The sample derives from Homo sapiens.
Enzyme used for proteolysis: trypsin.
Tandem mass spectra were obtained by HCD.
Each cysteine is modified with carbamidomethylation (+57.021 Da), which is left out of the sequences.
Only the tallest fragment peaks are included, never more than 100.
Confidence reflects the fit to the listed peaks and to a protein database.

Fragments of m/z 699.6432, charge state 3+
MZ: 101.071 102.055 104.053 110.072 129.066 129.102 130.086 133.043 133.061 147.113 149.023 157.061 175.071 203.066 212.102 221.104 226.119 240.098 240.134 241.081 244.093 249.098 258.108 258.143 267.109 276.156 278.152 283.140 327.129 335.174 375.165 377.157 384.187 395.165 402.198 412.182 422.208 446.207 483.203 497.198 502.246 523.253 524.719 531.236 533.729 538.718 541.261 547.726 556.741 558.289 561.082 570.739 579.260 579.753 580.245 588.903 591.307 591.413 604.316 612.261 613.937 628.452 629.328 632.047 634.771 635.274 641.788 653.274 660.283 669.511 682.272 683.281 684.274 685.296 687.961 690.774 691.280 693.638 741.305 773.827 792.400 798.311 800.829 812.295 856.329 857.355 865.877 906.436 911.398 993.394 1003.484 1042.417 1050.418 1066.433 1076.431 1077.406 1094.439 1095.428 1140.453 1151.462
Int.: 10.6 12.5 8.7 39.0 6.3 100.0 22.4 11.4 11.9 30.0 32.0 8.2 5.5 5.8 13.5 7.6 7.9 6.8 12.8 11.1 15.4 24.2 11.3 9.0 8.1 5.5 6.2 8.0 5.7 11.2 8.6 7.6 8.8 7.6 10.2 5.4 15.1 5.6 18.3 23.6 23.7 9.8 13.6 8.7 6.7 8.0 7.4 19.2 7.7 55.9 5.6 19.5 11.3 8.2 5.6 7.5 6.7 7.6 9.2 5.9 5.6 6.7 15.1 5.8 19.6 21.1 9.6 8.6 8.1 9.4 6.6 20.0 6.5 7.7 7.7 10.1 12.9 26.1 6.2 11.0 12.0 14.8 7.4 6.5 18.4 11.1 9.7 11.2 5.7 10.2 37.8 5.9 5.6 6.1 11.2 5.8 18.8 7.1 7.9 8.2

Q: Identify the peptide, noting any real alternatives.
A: (pyro)-QEEKNEDHTPNYAPANEK
Reliability: 99%
Alternatives: nothing close

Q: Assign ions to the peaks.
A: 101.071 Imm-Q | 102.055 Imm-E | 110.072 Imm-H | 129.102 y1-H2O | 130.086 y1-NH3 | 147.113 y1 | 240.134 APA internal | 241.081 b2 | 258.143 y2-H2O | 276.156 y2 | 283.140 PAN internal | 375.165 PNY internal | 412.182 PANE internal | 497.198 b8^2 | 502.246 y9^2 | 538.718 b9-H2O^2 | 541.261 y5-NH3 | 547.726 b9^2 | 558.289 y5 | 612.261 b5 | 629.328 y6 | 653.274 b11^2 | 693.638 precursor-H2O^3 | 741.305 b6 | 792.400 y7 | 856.329 b7 | 906.436 y8 | 911.398 b16^2 | 993.394 b8 | 1003.484 y9 | 1076.431 b9-H2O | 1077.406 b9-NH3 | 1094.439 b9

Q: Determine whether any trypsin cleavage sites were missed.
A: The missed-cleavage count is 1, with no cut after K4.